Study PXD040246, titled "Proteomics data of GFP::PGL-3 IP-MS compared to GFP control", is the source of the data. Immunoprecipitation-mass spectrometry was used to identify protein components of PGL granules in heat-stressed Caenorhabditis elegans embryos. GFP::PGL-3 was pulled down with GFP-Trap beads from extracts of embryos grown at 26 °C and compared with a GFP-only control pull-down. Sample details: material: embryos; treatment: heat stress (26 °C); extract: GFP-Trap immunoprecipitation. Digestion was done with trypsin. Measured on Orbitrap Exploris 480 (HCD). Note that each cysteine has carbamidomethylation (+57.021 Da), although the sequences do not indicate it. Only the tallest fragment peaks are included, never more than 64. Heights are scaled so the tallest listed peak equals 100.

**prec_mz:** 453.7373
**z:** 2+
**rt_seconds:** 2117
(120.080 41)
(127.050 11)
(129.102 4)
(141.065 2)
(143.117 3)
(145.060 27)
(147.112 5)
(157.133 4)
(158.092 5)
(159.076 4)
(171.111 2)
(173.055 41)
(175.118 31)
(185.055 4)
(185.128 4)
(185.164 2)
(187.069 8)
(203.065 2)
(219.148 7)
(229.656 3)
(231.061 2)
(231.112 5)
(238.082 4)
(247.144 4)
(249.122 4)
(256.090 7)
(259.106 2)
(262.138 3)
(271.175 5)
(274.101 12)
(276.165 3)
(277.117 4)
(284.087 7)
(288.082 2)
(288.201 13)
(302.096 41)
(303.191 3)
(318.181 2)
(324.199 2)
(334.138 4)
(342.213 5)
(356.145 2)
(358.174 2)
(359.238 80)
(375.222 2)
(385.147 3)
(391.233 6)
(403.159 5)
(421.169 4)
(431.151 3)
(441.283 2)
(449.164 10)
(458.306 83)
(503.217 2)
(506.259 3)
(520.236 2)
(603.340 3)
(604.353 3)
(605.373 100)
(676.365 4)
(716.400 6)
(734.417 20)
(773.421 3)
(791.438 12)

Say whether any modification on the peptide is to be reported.
Yes, the peptide carries deamidation on N1.

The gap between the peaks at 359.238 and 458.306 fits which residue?
The step is 99.068; valine (V) has residue mass 99.068 and matches it.

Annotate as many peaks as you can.
y1 +R: 175.12
y2 +I: 288.20
y3 +A: 359.24
y4 +V: 458.31
y4++: 229.66
y5 +F: 605.37
y5++: 303.19
y6 +E: 734.42
y7 +G: 791.44
b2 +N[+0.9840]G: 173.06
b3 +E: 302.10
b4 +F: 449.16
y1-NH3: 158.09
y2-NH3: 271.18
y3-NH3: 342.21
y4-NH3: 441.28
y6-H2O: 716.40
y7-H2O: 773.42
b3-H2O: 284.09
b4-H2O: 431.15
a2: 145.06
a3: 274.10
a4: 421.17
int VA-CO: 143.12
int AI-CO: 157.13
int GE-CO: 159.08
int VA: 171.11
int AI: 185.13
int GE: 187.07
int FV-CO: 219.15
int FV: 247.14
int EF-CO: 249.12
int EF-H2O: 259.11
int EF: 277.12
int FVA: 318.18
int GEF: 334.14
immonium F: 120.08

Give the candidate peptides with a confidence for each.
N[+0.9840]GEFVAIR, 99%